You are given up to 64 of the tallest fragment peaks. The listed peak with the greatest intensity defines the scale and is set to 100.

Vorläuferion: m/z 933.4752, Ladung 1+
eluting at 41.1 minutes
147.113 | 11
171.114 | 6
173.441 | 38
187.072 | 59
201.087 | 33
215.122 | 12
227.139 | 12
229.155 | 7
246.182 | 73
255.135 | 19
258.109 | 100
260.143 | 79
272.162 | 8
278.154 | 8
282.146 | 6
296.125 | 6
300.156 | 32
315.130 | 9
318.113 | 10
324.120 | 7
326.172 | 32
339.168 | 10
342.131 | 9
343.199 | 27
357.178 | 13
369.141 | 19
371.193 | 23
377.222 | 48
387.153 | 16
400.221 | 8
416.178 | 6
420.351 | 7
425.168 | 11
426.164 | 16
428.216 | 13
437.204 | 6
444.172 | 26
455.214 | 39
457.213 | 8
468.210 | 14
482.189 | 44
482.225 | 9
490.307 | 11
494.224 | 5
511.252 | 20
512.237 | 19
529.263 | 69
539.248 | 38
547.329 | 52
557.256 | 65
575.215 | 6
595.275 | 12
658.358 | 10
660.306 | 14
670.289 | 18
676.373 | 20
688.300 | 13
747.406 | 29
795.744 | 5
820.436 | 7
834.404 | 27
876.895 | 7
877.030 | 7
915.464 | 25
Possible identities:
1) GEAEGLMKV (prob. 99%)
Formula: C39H68N10O14S; Calculated mass: 932.4637 Da; Error: +4.5 ppm; Share of listed intensity explained: 64%; Bond coverage: 6 of 8; Protein match: Solute carrier family 38 member 10 (SLC38A10, Q9HBR0); Precursor neutral mass: 932.468 Da
Assigned peaks: b3 258.109 | internal MK 260.143 | y2 246.182 | a6 529.263 | b6 557.256 | b2 187.072 | y5 547.329 | y3 377.222 | b6-H2O 539.248 | internal EA 201.087 | internal EGL 300.156 | y7 747.406 | b5 444.172 | precursor-H2O 915.464 | internal AEGL 371.193 | y6 676.373 | b4-H2O 369.141 | b7-H2O 670.289 | b4 387.153 | b5-H2O 426.164 | a7 660.306 | b7 688.300 | y4 490.307 | y6-H2O 658.358 | internal EGL-H2O 282.146 | internal GL 171.114 | a5 416.178

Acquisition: Sample origin: Homo sapiens. No protease was added before measurement. MS/MS acquired on Orbitrap Fusion.